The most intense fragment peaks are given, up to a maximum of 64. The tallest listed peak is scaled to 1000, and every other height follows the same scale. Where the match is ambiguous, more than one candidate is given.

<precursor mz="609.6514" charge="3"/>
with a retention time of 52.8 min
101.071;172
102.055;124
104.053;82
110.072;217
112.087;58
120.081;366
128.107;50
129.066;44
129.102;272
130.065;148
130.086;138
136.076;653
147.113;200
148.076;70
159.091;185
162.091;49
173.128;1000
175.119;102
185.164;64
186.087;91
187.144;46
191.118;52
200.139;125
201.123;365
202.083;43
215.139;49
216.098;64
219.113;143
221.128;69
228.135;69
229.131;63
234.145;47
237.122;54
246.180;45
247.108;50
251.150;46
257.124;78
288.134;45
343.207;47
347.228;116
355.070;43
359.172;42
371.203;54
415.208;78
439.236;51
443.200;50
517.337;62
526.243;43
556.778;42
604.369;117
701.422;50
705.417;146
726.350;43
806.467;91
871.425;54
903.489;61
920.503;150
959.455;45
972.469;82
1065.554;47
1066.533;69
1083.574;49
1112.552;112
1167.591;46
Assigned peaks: 147.113 (y1), 246.180 (y2), 347.228 (y3), 517.337 (y5), 604.369 (y6), 705.417 (y7), 806.467 (y8), 920.503 (y9), 1083.574 (y10), 201.123 (b2), 129.102 (y1-H2O), 130.086 (y1-NH3), 215.139 (y4-NH3^2+), 903.489 (y9-NH3), 1065.554 (y10-H2O), 1066.533 (y10-NH3), 1167.591 (y11-NH3), 439.236 (b6-H2O), 726.350 (b8-H2O), 173.128 (a2), 101.071 (internal AG-CO), 129.066 (internal AG), 186.087 (internal AGG), 216.098 (internal NT), 228.135 (internal VAG), 257.124 (internal AGGA), 288.134 (internal WT), 359.172 (internal AWT), 136.076 (imm. Y), 159.091 (imm. W)
Top candidate: TVAGGAWTYNTTSAVTVK - almost certain, 99%
Elemental formula: C81H127N21O27 | Monoisotopic mass: 1825.9210 Da | Precursor mass error: +6.2 ppm | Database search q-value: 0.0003 | Protein match: Large ribosomal subunit protein eL43 (RPL37A, P61513) | Organism: Homo sapiens

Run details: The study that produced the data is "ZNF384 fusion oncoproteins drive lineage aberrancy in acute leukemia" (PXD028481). organism=Homo sapiens. Protein cleavage by trypsin. Data were collected with HCD fragmentation on Q Exactive.